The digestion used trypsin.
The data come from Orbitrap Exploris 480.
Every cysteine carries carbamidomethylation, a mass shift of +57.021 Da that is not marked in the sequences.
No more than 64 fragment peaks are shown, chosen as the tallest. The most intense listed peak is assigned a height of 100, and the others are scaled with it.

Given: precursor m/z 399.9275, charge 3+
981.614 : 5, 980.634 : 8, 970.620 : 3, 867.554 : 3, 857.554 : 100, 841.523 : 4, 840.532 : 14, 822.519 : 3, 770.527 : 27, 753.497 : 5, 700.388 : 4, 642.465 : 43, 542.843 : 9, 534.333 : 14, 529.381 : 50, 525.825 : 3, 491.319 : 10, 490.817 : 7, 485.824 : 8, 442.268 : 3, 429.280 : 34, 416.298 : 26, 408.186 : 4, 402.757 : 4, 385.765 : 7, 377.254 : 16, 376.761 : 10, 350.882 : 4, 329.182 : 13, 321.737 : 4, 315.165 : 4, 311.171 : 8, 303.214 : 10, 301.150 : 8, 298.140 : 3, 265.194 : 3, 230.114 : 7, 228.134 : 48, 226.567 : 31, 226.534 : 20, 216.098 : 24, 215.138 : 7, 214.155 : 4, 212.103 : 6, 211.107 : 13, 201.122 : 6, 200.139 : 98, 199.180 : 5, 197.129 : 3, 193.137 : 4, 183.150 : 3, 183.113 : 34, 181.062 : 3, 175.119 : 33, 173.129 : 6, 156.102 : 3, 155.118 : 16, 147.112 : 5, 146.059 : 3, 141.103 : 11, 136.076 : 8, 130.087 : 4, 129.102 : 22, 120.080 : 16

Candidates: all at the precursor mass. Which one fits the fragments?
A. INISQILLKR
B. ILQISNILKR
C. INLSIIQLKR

The answer is A, INISQILLKR. Ion matches (b and y): 14 for A, 6 for B and 10 for C.

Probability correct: 99%
Assignments:
ion	m/z
int. IS-CO	173.129
y1	175.119
int. IS-H2O	183.113
a2	200.139
int. IS	201.122
b2-NH3	211.107
int. SQ	216.098
b2	228.134
y4++	265.194
y2	303.214
int. ISQ-H2O	311.171
int. NIS	315.165
y5++	321.737
int. ISQ	329.182
y6-NH3++	377.254
y6++	385.765
y3	416.298
y7++	429.280
int. ISQI	442.268
y8++	485.824
y4	529.381
y9-NH3++	534.333
y9++	542.843
y5	642.465
y6-NH3	753.497
y6	770.527
y7-NH3	840.532
y7	857.554